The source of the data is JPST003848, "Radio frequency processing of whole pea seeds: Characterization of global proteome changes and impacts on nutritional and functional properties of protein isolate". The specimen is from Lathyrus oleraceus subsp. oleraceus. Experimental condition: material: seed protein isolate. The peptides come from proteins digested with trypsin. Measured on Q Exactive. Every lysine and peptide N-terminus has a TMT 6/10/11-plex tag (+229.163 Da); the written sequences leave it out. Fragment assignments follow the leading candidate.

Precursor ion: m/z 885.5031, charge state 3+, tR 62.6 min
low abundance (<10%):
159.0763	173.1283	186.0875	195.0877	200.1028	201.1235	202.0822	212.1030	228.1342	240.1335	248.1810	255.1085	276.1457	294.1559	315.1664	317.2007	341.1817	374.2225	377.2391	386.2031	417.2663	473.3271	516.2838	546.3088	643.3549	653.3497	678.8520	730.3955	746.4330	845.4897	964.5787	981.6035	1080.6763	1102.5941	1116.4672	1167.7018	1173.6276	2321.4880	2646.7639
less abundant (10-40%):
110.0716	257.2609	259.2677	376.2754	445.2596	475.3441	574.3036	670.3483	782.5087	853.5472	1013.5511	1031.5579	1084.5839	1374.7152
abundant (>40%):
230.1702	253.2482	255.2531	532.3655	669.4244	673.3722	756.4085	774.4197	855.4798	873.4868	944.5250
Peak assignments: 376.2754 y_1, 475.3441 y_2, 532.3655 y_3, 669.4244 y_4, 782.5087 y_5, 853.5472 y_6, 981.6035 y_7, 1080.6763 y_8, 1167.7018 y_9, 317.2007 b_1, 374.2225 b_2, 445.2596 b_3, 574.3036 b_4, 673.3722 b_5, 774.4197 b_6, 873.4868 b_7, 944.5250 b_8, 1031.5579 b_9, 1102.5941 b_10, 1173.6276 b_11, 1374.7152 b_13, 964.5787 y_7-17, 756.4085 b_6-18, 855.4798 b_7-18, 1013.5511 b_9-18, 1084.5839 b_10-18, 417.2663 a_3, 546.3088 a_4, 845.4897 a_7, 159.0763 int(AS), 173.1283 int(VT-28), 186.0875 int(AN), 195.0877 int(HG), 200.1028 int(QA), 201.1235 int(VT), 202.0822 int(NS), 228.1342 int(VQ), 294.1559 int(HGV), 315.1664 int(NSL), 386.2031 int(ANSL), 110.0716 immonium H, 230.1702 cleaved tag
Match: SGAEVTVASAANSLSVQALHGVK 0.99
PTMs: only the fixed ones
Molecular formula: C109[13C]8H198N30[15N]2O37
Precursor error: +2.6 ppm
Intensity explained: 78%
Bonds covered: 21 of 22
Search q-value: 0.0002
Protein match: Protein DJ-1 B (KIW84_056706, A0A9D4X3Y5)
Protein's organism: Pisum sativum